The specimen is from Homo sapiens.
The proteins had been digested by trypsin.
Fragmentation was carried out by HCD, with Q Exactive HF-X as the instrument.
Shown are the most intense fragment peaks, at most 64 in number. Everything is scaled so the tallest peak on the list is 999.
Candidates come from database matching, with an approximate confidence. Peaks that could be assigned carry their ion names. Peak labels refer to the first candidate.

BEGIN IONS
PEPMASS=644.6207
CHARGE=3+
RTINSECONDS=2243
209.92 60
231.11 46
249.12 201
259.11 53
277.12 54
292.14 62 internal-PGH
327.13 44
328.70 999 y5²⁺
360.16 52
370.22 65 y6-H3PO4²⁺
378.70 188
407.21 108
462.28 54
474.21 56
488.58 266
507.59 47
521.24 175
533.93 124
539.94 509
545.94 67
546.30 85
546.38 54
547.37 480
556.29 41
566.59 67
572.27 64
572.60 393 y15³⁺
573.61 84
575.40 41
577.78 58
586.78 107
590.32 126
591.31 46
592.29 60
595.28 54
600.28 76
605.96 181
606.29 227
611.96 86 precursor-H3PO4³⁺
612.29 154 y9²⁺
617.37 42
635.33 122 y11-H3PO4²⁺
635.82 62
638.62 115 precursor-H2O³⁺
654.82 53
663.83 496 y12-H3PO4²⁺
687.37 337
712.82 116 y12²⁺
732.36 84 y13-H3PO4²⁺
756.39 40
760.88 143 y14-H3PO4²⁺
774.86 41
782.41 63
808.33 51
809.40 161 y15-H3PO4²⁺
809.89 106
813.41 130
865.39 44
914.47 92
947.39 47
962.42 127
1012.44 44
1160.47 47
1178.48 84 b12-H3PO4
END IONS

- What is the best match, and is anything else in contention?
  DTPGHGSGWAET[Phospho]PR[Label:13C(6)]TDR[Label:13C(6)]
Reliability: high